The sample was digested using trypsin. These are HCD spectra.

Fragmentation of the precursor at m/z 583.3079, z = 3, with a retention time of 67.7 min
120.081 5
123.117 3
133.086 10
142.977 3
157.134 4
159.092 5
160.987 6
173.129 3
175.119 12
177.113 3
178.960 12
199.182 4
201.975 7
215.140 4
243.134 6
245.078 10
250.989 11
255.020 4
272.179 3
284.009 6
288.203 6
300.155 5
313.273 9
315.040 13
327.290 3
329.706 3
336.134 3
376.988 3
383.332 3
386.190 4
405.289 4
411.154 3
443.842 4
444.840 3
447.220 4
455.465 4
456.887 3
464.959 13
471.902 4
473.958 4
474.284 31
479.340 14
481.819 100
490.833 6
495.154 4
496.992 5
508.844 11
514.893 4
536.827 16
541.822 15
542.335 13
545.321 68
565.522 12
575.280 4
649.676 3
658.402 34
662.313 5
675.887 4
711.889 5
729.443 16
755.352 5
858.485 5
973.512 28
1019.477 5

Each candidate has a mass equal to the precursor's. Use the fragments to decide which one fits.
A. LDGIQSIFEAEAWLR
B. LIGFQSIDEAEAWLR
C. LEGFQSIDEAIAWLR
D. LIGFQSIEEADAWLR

Best fit: C
b and y ions that find a matching peak: 4 for A, 4 for B, 14 for C and 4 for D.

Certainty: 99%
Peaks accounted for:
* 175.119 = y1
* 288.203 = y2
* 474.284 = y3
* 545.321 = y4
* 658.402 = y5
* 329.706 = y5^2+
* 729.443 = y6
* 858.485 = y7
* 973.512 = y8
* 243.134 = b2
* 300.155 = b3
* 575.280 = b5
* 662.313 = b6
* 1019.477 = b9
* 215.140 = a2
* 120.081 = immonium F
* 159.092 = immonium W